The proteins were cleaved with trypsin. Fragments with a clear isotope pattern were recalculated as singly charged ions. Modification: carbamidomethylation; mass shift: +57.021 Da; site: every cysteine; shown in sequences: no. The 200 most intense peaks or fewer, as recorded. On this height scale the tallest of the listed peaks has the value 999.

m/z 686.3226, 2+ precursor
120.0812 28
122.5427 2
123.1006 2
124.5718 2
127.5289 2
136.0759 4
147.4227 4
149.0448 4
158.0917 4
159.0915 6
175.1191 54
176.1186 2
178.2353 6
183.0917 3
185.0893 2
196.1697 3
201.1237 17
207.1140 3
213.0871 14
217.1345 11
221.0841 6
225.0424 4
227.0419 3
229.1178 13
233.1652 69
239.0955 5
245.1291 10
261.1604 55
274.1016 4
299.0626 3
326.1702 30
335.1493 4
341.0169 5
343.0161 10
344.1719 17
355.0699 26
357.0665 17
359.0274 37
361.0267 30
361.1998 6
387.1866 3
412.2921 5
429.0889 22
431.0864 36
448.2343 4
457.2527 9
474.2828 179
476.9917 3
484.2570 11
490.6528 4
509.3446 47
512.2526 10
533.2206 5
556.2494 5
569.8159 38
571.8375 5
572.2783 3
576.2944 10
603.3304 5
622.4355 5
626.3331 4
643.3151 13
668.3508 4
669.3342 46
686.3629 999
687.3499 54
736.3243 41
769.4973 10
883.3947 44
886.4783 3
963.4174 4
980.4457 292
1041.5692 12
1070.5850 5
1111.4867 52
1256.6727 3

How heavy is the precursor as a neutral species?
It is 1370.631 Da, since (m/z − 1.00728) × 2 gives that value.

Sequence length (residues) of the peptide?
The peptide is 10 residues long.

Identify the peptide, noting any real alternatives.
FLMPFCQICR
Probability: 99%

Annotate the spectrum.
imm. F 120.08 | y1-NH3 158.09 | y1 175.12 | internal-PF-CO 217.13 | a2 233.17 | internal-PF 245.13 | b2 261.16 | y2 335.15 | y3 448.23 | internal-PFCQ 533.22 | y8^2+ 556.25 | y4 576.29 | y5 736.32 | y6 883.39 | y7-NH3 963.42 | y7 980.45 | y8 1111.49

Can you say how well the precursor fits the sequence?
Calculation gives m/z 686.3222, hence an error of +0.6 ppm.